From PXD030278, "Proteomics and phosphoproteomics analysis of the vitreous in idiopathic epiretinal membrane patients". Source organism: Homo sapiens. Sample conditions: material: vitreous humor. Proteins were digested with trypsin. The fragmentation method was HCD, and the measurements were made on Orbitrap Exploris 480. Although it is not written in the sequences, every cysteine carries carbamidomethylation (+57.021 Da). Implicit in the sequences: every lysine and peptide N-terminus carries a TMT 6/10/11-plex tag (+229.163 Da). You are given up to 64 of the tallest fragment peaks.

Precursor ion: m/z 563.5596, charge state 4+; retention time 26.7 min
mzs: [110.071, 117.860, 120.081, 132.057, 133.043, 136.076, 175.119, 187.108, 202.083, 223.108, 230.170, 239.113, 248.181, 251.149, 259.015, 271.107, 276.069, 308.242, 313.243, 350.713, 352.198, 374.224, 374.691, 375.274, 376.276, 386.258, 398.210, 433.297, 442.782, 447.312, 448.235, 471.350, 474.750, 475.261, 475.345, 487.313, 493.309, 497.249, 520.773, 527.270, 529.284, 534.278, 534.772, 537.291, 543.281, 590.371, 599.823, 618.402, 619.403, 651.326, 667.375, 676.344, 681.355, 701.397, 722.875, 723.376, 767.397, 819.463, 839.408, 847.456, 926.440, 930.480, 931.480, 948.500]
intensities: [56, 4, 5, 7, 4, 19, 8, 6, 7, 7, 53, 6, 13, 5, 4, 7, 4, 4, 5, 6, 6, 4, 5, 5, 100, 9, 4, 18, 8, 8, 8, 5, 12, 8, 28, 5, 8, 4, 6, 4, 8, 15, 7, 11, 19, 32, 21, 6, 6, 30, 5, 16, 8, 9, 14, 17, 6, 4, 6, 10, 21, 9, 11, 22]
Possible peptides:
- GSYNPVTHIYTAQDVK (confidence 99%)
Formula: C96[13C]8H161N23[15N]2O30
Precursor mass error: +1.9 ppm
Explained intensity: 66%
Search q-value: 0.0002
Precursor neutral mass: 2250.209 Da
Stretches of unproven order: G1-S2, P5-V6, T11-A12
Explained peaks: H immonium 110.07 | Y immonium 136.08 | intact tag 230.17 | internal TH 239.11 | internal HI 251.15 | y4-H2O++ 350.71 | internal THI 352.20 | b2+ 374.22 | y1+ 376.28 | y2+ 475.35 | b8-H2O++ 534.28 | b8-NH3++ 534.77 | b3+ 537.29 | b8++ 543.28 | y3+ 590.37 | b9++ 599.82 | b4+ 651.33 | b10++ 681.36 | y4-NH3+ 701.40 | b11-H2O++ 722.88 | b11-H2O++ isotope 723.38 | b12++ 767.40 | b6+ 847.46 | b7-H2O+ 930.48 | b7-NH3+ 931.48 | b7+ 948.50